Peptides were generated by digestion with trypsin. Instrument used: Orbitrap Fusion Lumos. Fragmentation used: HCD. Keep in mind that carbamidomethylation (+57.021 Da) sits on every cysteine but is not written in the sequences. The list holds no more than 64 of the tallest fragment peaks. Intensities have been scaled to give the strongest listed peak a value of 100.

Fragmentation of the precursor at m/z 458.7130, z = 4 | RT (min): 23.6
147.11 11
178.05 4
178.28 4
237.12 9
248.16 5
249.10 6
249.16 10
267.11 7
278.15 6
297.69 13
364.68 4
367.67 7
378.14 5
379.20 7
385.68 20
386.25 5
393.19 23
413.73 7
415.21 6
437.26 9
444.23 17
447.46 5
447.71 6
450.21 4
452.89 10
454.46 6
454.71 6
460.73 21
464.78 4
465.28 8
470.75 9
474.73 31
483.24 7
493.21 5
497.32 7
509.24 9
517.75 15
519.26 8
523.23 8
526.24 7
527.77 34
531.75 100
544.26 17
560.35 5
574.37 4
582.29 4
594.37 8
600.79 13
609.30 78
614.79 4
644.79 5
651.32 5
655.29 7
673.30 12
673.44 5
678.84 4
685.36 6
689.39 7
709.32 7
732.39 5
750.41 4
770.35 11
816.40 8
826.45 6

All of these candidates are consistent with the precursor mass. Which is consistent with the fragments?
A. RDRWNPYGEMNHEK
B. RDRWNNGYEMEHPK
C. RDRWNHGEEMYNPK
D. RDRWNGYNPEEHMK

It's D: RDRWNGYNPEEHMK.

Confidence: 99%
Fragment annotation: 147.11 [y1], 278.15 [y2], 364.68 [b5++], 385.68 [y6++], 393.19 [b6++], 415.21 [y3], 454.46 [precursor-NH3++++], 454.71 [precursor-NH3++++ isotope], 474.73 [b7++], 493.21 [internal-PEEH], 523.23 [b8-NH3++], 526.24 [y4-H2O], 531.75 [b8++], 544.26 [y4], 644.79 [b10++], 655.29 [y5-H2O], 673.30 [y5], 709.32 [b11++], 770.35 [y6]